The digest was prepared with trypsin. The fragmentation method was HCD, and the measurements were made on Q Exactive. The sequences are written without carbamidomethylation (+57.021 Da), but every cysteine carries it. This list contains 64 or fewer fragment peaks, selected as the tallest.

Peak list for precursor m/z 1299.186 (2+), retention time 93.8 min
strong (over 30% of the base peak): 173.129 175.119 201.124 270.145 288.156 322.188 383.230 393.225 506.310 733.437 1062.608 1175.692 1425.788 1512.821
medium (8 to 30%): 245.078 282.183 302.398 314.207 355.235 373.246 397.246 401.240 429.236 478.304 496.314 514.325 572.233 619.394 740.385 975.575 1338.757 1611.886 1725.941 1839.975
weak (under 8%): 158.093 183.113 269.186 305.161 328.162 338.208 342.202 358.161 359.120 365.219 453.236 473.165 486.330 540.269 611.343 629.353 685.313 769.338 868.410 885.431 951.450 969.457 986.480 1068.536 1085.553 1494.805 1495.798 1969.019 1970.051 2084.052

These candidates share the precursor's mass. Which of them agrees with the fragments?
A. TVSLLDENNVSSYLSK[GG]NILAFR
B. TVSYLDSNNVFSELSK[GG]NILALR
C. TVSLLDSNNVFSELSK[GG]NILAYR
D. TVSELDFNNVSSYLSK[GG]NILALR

Best fit: A
Ion types: b and y; matched: 24 for A, 3 for B, 8 for C and 3 for D.

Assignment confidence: confident, 99%
Matched peaks: 175.119 (y1); 322.188 (y2); 393.225 (y3); 506.310 (y4); 619.394 (y5); 733.437 (y6); 975.575 (y7); 1062.608 (y8); 1175.692 (y9); 1338.757 (y10); 1425.788 (y11); 1512.821 (y12); 1611.886 (y13); 1725.941 (y14); 1839.975 (y15); 1969.019 (y16); 2084.052 (y17); 201.124 (b2); 288.156 (b3); 401.240 (b4); 514.325 (b5); 629.353 (b6); 986.480 (b9); 1085.553 (b10); 158.093 (y1-NH3); 305.161 (y2-NH3); 1494.805 (y12-H2O); 1495.798 (y12-NH3); 183.113 (b2-H2O); 270.145 (b3-H2O); 383.230 (b4-H2O); 496.314 (b5-H2O); 611.343 (b6-H2O); 740.385 (b7-H2O); 969.457 (b9-NH3); 173.129 (a2); 373.246 (a4); 486.330 (a5); 245.078 (DE internal); 314.207 (SLL internal); 328.162 (NNV internal); 342.202 (LLD internal); 358.161 (LDE internal); 359.120 (DEN internal); 429.236 (SLLD internal); 473.165 (DENN internal)